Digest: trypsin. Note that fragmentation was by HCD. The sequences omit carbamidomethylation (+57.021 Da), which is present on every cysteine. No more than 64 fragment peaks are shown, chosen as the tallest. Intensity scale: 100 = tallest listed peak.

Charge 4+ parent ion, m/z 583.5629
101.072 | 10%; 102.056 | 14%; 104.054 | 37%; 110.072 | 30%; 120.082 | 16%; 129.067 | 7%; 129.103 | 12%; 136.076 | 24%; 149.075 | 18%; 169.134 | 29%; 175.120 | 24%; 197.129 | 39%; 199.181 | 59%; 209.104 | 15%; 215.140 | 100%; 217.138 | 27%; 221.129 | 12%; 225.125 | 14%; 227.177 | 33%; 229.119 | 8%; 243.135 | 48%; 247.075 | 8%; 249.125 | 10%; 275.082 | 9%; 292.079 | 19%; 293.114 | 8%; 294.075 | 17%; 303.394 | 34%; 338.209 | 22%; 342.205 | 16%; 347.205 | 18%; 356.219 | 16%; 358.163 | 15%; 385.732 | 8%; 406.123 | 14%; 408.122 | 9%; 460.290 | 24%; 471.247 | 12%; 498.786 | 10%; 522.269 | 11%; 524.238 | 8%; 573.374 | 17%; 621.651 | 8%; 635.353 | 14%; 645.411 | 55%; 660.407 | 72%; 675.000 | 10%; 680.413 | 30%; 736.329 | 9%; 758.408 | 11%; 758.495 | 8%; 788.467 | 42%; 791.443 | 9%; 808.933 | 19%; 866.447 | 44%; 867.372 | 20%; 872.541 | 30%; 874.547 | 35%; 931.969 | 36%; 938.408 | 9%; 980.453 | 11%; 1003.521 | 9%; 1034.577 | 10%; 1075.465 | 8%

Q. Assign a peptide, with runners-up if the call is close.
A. ELLLMDTTFRDAHQSLLATR
Match confidence: confident, 99%

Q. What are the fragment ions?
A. 175.120 is y1; 347.205 is y3; 460.290 is y4; 573.374 is y5; 660.407 is y6; 788.467 is y7; 498.786 is y9++; 758.408 is y13++; 808.933 is y14++; 866.447 is y15++; 931.969 is y16++; 621.651 is y16+++; 243.135 is b2; 356.219 is b3; 385.732 is y7-H2O++; 225.125 is b2-H2O; 338.209 is b3-H2O; 102.056 is a1; 215.140 is a2; 199.181 is int. LL-CO; 209.104 is int. AH; 221.129 is int. TF-CO; 227.177 is int. LL; 247.075 is int. MD; 249.125 is int. TF; 101.072 is immonium Q; 104.054 is immonium M; 110.072 is immonium H; 120.082 is immonium F

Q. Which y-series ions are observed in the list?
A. y1, y3, y4, y5, y6, y7, y9, y13, y14, y15 and y16.

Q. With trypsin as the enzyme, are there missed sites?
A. Cleavage did not occur after R10; the total is 1.

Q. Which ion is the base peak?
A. Ion a2 is the peak at m/z 215.140: the first 2 residues (EL), charge 1+, minus CO.

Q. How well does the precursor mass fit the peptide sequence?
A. Calculation gives m/z 583.5586, hence an error of +7.4 ppm.